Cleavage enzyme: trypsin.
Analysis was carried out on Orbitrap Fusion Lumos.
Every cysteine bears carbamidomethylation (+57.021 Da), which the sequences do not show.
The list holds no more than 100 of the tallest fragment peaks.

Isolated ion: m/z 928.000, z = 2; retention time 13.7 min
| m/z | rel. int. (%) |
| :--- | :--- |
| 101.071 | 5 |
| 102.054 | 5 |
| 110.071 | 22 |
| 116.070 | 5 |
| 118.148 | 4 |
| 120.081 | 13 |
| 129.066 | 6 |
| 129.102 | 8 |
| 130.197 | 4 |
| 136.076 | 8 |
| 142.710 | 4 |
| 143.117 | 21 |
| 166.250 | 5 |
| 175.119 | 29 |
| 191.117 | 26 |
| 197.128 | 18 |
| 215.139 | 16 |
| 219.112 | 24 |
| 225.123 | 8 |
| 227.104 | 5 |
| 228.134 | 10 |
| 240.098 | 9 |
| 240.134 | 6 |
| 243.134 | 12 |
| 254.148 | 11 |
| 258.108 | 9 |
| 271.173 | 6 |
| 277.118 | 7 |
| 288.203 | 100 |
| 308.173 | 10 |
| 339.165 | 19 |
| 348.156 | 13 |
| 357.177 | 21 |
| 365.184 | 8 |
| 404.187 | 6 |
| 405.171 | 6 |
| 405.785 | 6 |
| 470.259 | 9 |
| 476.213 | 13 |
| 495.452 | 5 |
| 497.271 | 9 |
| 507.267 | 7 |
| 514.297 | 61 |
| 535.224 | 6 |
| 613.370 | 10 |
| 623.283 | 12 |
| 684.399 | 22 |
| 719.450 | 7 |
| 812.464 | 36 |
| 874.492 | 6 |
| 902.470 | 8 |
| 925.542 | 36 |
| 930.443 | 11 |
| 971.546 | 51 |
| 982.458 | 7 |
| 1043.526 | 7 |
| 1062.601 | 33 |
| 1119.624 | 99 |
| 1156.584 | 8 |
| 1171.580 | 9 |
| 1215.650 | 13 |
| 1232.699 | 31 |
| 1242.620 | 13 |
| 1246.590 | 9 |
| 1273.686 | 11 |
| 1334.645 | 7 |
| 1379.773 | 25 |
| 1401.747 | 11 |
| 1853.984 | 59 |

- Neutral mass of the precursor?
  Multiplying (m/z − 1.00728) by 2 gives a neutral mass of 1853.985 Da.

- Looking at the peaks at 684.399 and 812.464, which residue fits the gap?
  Delta = 128.065; match: glutamine (Q) (residue mass 128.059).

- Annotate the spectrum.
  175.119 -> y1 +R | 288.203 -> y2 +L | 514.297 -> y4 +PE | 613.370 -> y5 +V | 684.399 -> y6 +A | 812.464 -> y7 +Q | 925.542 -> y8 +L | 1062.601 -> y9 +H | 1119.624 -> y10 +G | 1232.699 -> y11 +L | 1379.773 -> y12 +F | 219.112 -> b2 +AF | 348.156 -> b3 +E | 476.213 -> b4 +Q | 623.283 -> b5 +F | 930.443 -> b8 +LGH | 1043.526 -> b9 +L | 1171.580 -> b10 +Q | 1242.620 -> b11 +A | 271.173 -> y2-17 | 497.271 -> y4-17 | 191.117 -> a2 | 197.128 -> internal-VP | 215.139 -> internal-EL-28 | 225.123 -> internal-EL-18 | 227.104 -> internal-PE | 240.098 -> internal-EQ-18 | 243.134 -> internal-EL | 258.108 -> internal-EQ | 277.118 -> internal-FE | 308.173 -> internal-LGH | 101.071 -> Q immonium | 102.054 -> E immonium | 110.071 -> H immonium | 120.081 -> F immonium

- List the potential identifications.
  AFEQFLGHLQAVPELR
Probability: 99%
Other contenders: none close

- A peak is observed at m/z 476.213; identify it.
  mz=476.213; ion=b4; description=the first 4 residues (AFEQ), charge 1+

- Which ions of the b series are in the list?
  b2, b3, b4, b5, b8, b9, b10 and b11.

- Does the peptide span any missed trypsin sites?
  No missed sites.

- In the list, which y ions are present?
  y1, y2, y4, y5, y6, y7, y8, y9, y10, y11 and y12.